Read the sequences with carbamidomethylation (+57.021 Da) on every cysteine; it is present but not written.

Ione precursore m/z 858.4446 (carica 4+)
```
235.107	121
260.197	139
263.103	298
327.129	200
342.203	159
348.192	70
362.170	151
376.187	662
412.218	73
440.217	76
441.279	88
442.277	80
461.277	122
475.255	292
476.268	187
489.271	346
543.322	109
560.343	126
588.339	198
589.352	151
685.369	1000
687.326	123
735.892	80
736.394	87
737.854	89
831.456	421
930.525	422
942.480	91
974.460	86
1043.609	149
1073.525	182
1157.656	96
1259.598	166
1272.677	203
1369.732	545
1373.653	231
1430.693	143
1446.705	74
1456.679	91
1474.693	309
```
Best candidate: FDILVPITEFDRDVWNTPN(deam)NIVNQLSELK (confidence 90%) / FDILVPITEFDRDVWNTPNN(deam)IVNQLSELK (confidence 5%)
Localization is not certain.
PTMs: deamidation on N19
Precursor mass error: +1.1 ppm
Backbone bonds with an ion: 14 of 28
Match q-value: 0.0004
Source protein: D-alanyl carrier protein (dltC, P39579)
Location: 50-78
Taxon: Bacillus subtilis
Precursor neutral mass: 3429.749 Da
Residues whose order the peaks leave open: F1-D2, P6-N16, N23-Q24, S26-E27, L28-K29
Matched peaks for the first candidate:
235.107 → a2
260.197 → y2
263.103 → b2
327.129 → internal PN(deam)N
342.203 → internal DIL
348.192 → a3
376.187 → b3
440.217 → internal PN(deam)NI
461.277 → a4
476.268 → y4
489.271 → b4
560.343 → a5
588.339 → b5
589.352 → y5
685.369 → y12^2
735.892 → y13^2
736.394 → y13^2 13C
831.456 → y7
930.525 → y8
1043.609 → y9
1157.656 → y10
1272.677 → y11
1369.732 → y12

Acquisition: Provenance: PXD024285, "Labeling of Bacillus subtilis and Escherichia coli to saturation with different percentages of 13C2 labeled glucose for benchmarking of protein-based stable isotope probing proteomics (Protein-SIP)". Species in the dataset: Escherichia coli and Bacillus subtilis subsp. subtilis 6051-HGW. Sample details: strain: ATCC 6051; material: cells; medium: Bacillus minimal medium with glucose; treatment: glucose-2-13C labeling; dose: 0% 13C2 glucose (natural abundance). The enzyme used for digestion was trypsin. Mass spectrometer: Q Exactive Plus. Fragmentation method: HCD.